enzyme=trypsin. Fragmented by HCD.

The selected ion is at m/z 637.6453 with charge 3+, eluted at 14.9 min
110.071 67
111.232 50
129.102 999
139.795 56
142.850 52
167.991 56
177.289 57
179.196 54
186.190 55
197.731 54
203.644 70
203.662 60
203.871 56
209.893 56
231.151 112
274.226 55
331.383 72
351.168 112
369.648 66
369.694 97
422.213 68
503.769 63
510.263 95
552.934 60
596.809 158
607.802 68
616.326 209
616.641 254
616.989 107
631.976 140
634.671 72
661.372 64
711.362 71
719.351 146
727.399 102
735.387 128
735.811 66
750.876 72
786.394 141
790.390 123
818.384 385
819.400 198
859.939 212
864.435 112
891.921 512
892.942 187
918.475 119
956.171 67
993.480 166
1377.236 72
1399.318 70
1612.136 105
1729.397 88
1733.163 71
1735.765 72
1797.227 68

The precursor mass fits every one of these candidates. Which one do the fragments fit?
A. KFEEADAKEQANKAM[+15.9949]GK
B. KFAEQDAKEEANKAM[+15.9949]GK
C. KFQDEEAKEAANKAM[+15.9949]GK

Option B, KFAEQDAKEEANKAM[+15.9949]GK.

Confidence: 0.99
Interpreted peaks: 129.102 y1-H2O, 891.921 y16^2, 818.384 y15^2, 993.480 y9, 596.809 y11^2, 719.351 b6, 786.394 y15-CH4SO^2, 631.976 p-NH3^3, 735.387 y7, 790.390 b7, 918.475 b8, 864.435 y8, 351.168 y3, 422.213 y4